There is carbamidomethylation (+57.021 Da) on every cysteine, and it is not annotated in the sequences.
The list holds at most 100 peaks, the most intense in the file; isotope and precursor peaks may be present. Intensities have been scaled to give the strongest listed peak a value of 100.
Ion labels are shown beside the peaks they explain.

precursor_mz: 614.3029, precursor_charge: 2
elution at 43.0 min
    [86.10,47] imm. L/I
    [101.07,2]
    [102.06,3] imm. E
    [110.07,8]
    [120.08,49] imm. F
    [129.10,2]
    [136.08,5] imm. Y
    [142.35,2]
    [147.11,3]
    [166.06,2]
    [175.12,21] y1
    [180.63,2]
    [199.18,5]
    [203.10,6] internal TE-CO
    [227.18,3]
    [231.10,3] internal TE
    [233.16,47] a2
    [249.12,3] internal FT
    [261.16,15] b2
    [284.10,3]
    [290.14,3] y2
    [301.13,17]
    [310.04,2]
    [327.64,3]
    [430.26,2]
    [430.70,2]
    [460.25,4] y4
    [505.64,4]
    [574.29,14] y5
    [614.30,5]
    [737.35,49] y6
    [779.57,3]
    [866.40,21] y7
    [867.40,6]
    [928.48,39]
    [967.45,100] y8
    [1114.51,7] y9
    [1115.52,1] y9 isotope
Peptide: LFTEYNAVDR
Assignment confidence: confident
Formula: C55H82N14O18 | Monoisotopic mass: 1226.5932 Da | Intensity explained: 77% | Organism: Paramecium tetraurelia | Observed mass: 1226.591 Da | Order not fixed by the main ion series: A7-V8

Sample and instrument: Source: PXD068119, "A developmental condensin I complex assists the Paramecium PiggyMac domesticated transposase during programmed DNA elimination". The sample was obtained from Paramecium tetraurelia. Digestion of the proteins employed trypsin. Note that the instrument was timsTOF Pro 2.